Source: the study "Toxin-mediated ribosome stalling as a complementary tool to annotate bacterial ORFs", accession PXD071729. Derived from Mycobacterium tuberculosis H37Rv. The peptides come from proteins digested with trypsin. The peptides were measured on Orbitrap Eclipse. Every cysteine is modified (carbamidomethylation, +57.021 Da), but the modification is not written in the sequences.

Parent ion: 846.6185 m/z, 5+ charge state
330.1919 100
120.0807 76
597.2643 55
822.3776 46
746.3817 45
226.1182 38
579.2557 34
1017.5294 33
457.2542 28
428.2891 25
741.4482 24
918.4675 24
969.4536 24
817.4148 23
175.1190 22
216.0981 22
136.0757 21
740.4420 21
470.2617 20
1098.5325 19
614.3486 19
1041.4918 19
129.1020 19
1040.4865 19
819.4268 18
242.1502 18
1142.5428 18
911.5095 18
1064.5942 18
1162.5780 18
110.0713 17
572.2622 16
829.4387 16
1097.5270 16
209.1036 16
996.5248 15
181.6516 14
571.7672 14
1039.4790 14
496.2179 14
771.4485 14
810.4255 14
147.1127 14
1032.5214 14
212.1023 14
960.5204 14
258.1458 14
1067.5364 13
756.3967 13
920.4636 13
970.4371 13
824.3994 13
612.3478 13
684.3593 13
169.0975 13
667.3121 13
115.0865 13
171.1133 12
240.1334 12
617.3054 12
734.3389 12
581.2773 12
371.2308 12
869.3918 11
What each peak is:
147.1127,y1
428.2891,y4
1064.5942,y10
960.5204,y18++
1017.5294,y19++
209.1036,b2
496.2179,b5
597.2643,b6
822.3776,b8
969.4536,b9
1098.5325,b20++
129.1020,y1-H2O
579.2557,b6-H2O
240.1334,internal APA
110.0713,H immonium
120.0807,F immonium
136.0757,Y immonium
Match: AHDTATPQFVSSPGYEHAWLNPDNTEVSIDHLLSAPAIK 90%
Modifications: none; Calculated monoisotopic mass: 4228.0502 Da; Share of listed intensity explained: 34%; Cleavages seen: 10 of 38; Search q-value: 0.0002; Stretches of unproven order: A1-H2, D3-A5, P7-Q8, V10-L20, P22-I29, D30-A35, P36-I38